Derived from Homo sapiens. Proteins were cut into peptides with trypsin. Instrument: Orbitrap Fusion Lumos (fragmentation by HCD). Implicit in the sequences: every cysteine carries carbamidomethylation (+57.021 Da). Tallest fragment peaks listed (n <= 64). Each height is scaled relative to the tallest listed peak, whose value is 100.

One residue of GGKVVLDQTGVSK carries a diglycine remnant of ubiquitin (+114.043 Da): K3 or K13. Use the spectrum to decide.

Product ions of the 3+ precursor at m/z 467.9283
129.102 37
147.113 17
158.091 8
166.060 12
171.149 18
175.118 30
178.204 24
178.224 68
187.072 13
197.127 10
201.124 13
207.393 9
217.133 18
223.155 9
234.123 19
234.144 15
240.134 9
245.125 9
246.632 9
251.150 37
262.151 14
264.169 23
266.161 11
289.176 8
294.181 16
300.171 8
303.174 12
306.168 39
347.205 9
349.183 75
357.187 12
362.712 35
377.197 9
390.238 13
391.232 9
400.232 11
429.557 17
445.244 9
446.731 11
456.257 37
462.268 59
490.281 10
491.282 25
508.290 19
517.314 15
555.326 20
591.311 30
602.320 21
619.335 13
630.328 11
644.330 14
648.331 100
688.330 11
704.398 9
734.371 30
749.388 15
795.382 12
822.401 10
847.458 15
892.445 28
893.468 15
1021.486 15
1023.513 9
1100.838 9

The modification must be on K3, not on K13, to fit b4 at 456.257, y5 at 491.282 and y7 at 734.371. The site is K3: GGK(+114.04)VVLDQTGVSK.

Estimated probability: 0.99
Ions assigned: y1-H2O (129.10) | y1 (147.11) | y2 (234.14) | b3 (357.19) | y4 (390.24) | b4 (456.26) | y5 (491.28) | b5 (555.33) | y6-NH3 (602.32) | y6 (619.34) | y7 (734.37) | y8 (847.46) | b8-H2O (893.47)